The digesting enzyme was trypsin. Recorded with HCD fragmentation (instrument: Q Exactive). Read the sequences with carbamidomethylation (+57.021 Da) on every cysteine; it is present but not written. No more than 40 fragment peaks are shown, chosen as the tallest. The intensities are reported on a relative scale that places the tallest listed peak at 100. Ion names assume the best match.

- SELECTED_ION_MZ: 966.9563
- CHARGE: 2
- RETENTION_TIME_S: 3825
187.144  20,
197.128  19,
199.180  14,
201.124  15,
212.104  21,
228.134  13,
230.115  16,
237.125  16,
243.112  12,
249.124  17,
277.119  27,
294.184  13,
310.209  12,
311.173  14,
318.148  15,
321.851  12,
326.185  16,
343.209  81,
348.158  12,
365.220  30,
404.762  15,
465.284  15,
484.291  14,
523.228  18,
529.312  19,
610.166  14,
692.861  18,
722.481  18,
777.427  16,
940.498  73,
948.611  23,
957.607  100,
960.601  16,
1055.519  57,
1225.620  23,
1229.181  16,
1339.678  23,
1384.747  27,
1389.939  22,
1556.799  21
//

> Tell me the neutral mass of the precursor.
1931.898 Da, obtained as 2 × (m/z − 1.00728).

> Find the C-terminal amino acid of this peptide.
Arginine [R].

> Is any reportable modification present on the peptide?
No, none.

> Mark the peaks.
249.12 -> a2 | 277.12 -> b2 | 326.19 -> y3-NH3 | 343.21 -> y3 | 529.31 -> y5 | 777.43 -> y7 | 940.50 -> y8 | 1055.52 -> y9 | 1225.62 -> y11 | 1339.68 -> y12

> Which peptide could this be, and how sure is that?
FETSENGLDYFTSVPAR
Confidence: secure
Alternative assignments: none close